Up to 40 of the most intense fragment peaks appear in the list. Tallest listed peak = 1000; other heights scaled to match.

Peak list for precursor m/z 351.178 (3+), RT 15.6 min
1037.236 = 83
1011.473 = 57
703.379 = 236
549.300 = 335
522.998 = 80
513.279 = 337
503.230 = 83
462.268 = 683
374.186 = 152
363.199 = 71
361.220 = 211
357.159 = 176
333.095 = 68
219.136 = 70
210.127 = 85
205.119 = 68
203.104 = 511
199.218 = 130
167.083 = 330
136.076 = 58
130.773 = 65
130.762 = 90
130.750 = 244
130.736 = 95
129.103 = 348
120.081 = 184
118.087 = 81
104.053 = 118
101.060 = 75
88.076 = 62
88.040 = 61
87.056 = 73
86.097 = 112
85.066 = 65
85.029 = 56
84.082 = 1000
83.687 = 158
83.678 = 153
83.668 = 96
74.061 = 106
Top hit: KMNESTRSV (99%)
Modified residues: none
Molecular formula: C41H74N14O16S
Bond coverage: 6 of 8
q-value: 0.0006
Species: Homo sapiens
Order not fixed by the main ion series: K1-N3
Marked peaks: imm K-NH3 = 84.082, y4 = 462.268, y5 = 549.300, y3 = 361.220, b3-NH3 = 357.159, b3 = 374.186, imm M = 104.053, imm T = 74.061, b4 = 503.230, y1 = 118.087, imm N = 87.056, y2 = 205.119

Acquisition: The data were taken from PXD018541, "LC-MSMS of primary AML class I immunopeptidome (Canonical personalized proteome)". The sample analysed here came from Homo sapiens. The sample: material: leukemic blasts; clinical group: acute myeloid leukemia; extract: MHC class I peptides. A protease was not used on the sample before the peptides were measured. What were the spectra measured on? Q Exactive HF.